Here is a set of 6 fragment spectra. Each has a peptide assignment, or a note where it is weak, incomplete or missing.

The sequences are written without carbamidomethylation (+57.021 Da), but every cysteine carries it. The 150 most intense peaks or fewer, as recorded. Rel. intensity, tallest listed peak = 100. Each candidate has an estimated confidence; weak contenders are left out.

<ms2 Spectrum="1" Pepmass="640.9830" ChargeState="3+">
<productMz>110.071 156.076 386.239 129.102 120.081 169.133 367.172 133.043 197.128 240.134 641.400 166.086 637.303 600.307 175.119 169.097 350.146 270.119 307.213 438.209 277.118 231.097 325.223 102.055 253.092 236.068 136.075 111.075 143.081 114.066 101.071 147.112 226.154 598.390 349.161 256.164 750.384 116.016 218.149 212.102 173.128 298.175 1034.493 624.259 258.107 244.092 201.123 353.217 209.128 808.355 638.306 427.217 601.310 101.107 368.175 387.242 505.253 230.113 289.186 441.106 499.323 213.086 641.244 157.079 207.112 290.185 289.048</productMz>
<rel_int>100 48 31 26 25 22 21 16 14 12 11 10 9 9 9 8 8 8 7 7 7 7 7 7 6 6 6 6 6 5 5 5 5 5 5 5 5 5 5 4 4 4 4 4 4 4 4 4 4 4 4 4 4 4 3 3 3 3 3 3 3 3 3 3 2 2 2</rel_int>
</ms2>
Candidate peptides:
1. KPVTEFATCHLAQAPNH: 99%
Marked peaks: 101.071 (Imm-Q), 101.107 (a1+), 102.055 (Imm-E), 110.071 (Imm-H), 111.075 (Imm-H 13C), 120.081 (Imm-F), 133.043 (Imm-C(cam)), 156.076 (y1+), 157.079 (y1+ 13C), 169.097 (internal AP), 169.133 (internal PV-CO), 173.128 (internal VT-CO), 197.128 (internal PV), 201.123 (internal VT), 209.128 (b2-NH3+), 212.102 (internal PN), 213.086 (internal TE-H2O), 226.154 (b2+), 231.097 (internal TE), 253.092 (y2-NH3+), 270.119 (y2+), 277.118 (internal EF), 298.175 (internal PVT), 307.213 (b3-H2O+), 325.223 (b3+), 349.161 (y3-H2O+), 350.146 (y3-NH3+), 367.172 (y3+), 368.175 (y3+ 13C), 427.217 (internal PVTE), 438.209 (y4+), 637.303 (y6+), 638.306 (y6+ 13C), 750.384 (y7+), 1034.493 (b9+)

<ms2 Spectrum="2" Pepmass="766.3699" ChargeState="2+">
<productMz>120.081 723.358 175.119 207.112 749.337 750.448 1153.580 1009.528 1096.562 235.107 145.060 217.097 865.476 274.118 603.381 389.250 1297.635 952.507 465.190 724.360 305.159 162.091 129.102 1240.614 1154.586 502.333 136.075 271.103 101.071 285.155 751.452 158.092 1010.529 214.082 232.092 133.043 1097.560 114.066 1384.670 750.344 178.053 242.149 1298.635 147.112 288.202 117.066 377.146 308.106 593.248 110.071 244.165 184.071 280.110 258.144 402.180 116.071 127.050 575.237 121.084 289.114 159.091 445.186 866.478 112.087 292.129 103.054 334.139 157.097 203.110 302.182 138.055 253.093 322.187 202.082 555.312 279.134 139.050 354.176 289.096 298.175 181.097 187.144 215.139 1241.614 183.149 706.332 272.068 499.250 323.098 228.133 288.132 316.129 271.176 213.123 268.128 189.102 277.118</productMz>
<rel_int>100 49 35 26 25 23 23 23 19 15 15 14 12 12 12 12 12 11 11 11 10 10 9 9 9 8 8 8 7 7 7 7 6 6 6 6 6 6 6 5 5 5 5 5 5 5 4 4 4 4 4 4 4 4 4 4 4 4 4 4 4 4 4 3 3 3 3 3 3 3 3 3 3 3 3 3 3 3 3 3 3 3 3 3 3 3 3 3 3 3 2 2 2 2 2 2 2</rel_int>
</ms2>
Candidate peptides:
1. FSGSGSGSDFTLTIR: 75%
Marked peaks: 112.087 (Imm-R-NH3), 117.066 (internal SG-CO), 120.081 (Imm-F), 121.084 (Imm-F 13C), 127.050 (internal SG-H2O), 145.060 (internal SG), 158.092 (y1-NH3+), 175.119 (y1+), 184.071 (internal GSG-H2O), 187.144 (internal TL-CO), 202.082 (internal GSG), 207.112 (a2+), 214.082 (internal SGS-H2O), 215.139 (internal TL), 217.097 (b2-H2O+), 232.092 (internal SGS), 235.107 (b2+), 271.176 (y2-NH3+), 274.118 (b3-H2O+), 288.202 (y2+), 289.114 (internal SGSG), 292.129 (b3+), 389.250 (y3+), 502.333 (y4+), 603.381 (y5+), 750.448 (y6+), 751.452 (y6+ 13C), 865.476 (y7+), 866.478 (y7+ 13C), 952.507 (y8+), 1009.528 (y9+), 1010.529 (y9+ 13C), 1096.562 (y10+), 1097.560 (y10+ 13C), 1153.580 (y11+), 1154.586 (y11+ 13C), 1240.614 (y12+), 1241.614 (y12+ 13C), 1297.635 (y13+), 1298.635 (y13+ 13C), 1384.670 (y14+)

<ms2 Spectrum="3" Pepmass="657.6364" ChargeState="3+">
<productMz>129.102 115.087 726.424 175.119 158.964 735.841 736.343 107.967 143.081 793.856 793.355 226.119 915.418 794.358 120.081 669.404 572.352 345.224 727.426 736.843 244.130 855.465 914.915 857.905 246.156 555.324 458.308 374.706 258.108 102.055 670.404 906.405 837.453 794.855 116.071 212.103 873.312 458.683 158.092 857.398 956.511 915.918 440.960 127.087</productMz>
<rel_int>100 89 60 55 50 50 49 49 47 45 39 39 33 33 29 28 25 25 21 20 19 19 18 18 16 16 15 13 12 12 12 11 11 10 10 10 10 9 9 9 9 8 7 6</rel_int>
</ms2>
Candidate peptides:
1. AADKDNCFATEGPNLVAR with a sodium ion in place of a proton (+21.982 Da); the site is not settled: 90%
Marked peaks: 102.055 (Imm-E), 115.087 (a2+), 120.081 (Imm-F), 143.081 (b2+), 158.092 (y1-NH3+), 175.119 (y1+), 212.103 (internal PN), 244.130 (internal DK), 246.156 (y2+), 258.108 (b3+), 345.224 (y3+), 458.308 (y4+), 555.324 (y5-NH3+), 572.352 (y5+), 669.404 (y6+), 670.404 (y6+ 13C), 726.424 (y7+), 727.426 (y7+ 13C), 793.355 (y14++), 793.856 (y14++ 13C), 794.358 (y14++ 13C2), 794.855 (y14++ 13C3), 837.453 (y8-H2O+), 855.465 (y8+), 857.398 (y15++), 857.905 (y15++ 13C), 906.405 (y16-NH3++), 914.915 (y16++), 915.418 (y16++ 13C), 915.918 (y16++ 13C2), 956.511 (y9+)

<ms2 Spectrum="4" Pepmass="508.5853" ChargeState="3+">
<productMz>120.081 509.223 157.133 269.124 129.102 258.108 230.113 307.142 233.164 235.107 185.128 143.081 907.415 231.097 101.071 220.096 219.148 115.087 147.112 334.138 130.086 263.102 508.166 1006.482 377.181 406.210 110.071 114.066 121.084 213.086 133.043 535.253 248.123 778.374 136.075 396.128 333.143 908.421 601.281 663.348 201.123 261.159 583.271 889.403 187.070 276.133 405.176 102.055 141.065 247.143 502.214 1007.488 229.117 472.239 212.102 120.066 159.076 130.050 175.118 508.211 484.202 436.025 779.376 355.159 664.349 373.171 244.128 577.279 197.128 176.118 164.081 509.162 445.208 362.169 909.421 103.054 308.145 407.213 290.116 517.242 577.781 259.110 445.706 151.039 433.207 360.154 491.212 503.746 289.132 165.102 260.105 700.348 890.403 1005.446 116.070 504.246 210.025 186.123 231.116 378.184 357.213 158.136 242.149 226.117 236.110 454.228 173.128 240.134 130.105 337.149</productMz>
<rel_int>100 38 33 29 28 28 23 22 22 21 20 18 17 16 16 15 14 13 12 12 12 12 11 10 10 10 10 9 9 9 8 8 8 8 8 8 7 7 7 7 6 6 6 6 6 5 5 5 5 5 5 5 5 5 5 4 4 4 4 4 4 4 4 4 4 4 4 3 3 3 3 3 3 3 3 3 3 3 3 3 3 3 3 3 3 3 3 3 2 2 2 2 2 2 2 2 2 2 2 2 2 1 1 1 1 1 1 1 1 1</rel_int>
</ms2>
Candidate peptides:
1. IAADFVEDKEVCK: 99%
Marked peaks: 102.055 (Imm-E), 120.081 (Imm-F), 121.084 (Imm-F 13C), 129.102 (y1-H2O+), 130.086 (y1-NH3+), 130.105 (y1-H2O+ 13C), 133.043 (Imm-C(cam)), 147.112 (y1+), 157.133 (a2+), 158.136 (a2+ 13C), 185.128 (b2+), 258.108 (internal AAD), 259.110 (internal AAD 13C), 289.132 (y2-H2O+), 290.116 (y2-NH3+), 307.142 (y2+), 308.145 (y2+ 13C), 334.138 (internal ADF), 355.159 (internal EDK-H2O), 357.213 (internal KEV), 362.169 (internal DFV), 373.171 (internal EDK), 405.176 (internal AADF), 406.210 (y3+), 407.213 (y3+ 13C), 433.207 (internal ADFV), 445.208 (y7-H2O++), 445.706 (y7-H2O++ 13C), 472.239 (internal VEDK), 491.212 (internal DFVE), 502.214 (internal EDKE), 503.746 (y8++), 504.246 (y8++ 13C), 517.242 (y4-H2O+), 535.253 (y4+), 577.279 (y9++), 577.781 (y9++ 13C), 663.348 (y5+), 664.349 (y5+ 13C), 778.374 (y6+), 779.376 (y6+ 13C), 889.403 (y7-H2O+), 890.403 (y7-H2O+ 13C), 907.415 (y7+), 908.421 (y7+ 13C), 909.421 (y7+ 13C2), 1006.482 (y8+), 1007.488 (y8+ 13C)

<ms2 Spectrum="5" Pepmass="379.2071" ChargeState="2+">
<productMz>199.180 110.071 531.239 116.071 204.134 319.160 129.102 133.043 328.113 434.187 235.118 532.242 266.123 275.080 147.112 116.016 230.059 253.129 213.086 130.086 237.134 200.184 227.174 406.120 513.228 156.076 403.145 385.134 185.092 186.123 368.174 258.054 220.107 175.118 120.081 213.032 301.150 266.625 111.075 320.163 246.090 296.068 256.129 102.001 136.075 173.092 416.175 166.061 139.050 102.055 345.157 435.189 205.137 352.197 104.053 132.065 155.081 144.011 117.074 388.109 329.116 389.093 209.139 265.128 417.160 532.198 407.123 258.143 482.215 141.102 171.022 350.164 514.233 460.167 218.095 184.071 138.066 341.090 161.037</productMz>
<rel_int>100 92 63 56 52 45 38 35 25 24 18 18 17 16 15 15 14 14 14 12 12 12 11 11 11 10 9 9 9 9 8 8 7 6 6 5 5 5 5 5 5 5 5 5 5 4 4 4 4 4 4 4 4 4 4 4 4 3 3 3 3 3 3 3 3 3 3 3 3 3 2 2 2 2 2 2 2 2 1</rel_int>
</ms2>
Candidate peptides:
1. LLPDDGK: 99%
Marked peaks: 129.102 (y1-H2O+), 130.086 (y1-NH3+), 147.112 (y1+), 186.123 (y2-H2O+), 199.180 (a2+), 200.184 (a2+ 13C), 204.134 (y2+), 205.137 (y2+ 13C), 227.174 (b2+), 266.123 (y5++), 266.625 (y5++ 13C), 301.150 (y3-H2O+), 319.160 (y3+), 320.163 (y3+ 13C), 328.113 (internal PDD), 329.116 (internal PDD 13C), 385.134 (internal PDDG), 416.175 (y4-H2O+), 417.160 (y4-NH3+), 434.187 (y4+), 435.189 (y4+ 13C), 513.228 (y5-H2O+), 514.233 (y5-H2O+ 13C), 531.239 (y5+), 532.242 (y5+ 13C)

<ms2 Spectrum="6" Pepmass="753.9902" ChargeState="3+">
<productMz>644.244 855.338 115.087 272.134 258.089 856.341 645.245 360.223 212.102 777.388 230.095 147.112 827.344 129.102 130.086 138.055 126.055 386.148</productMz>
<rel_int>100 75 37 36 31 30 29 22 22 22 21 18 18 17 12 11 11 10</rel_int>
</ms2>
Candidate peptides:
1. RDPCDPNPCQNEGTCVNVK: 90%
Marked peaks: 129.102 (y1-H2O+), 130.086 (y1-NH3+), 147.112 (y1+), 212.102 (internal PN), 230.095 (internal PC-CO), 258.089 (internal PC), 272.134 (b2+), 360.223 (y3+), 386.148 (internal PCQ), 644.244 (b5+), 645.245 (b5+ 13C), 777.388 (y7+), 827.344 (a7+), 855.338 (b7+), 856.341 (b7+ 13C)

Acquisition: Derived from Rattus norvegicus. Protease: trypsin.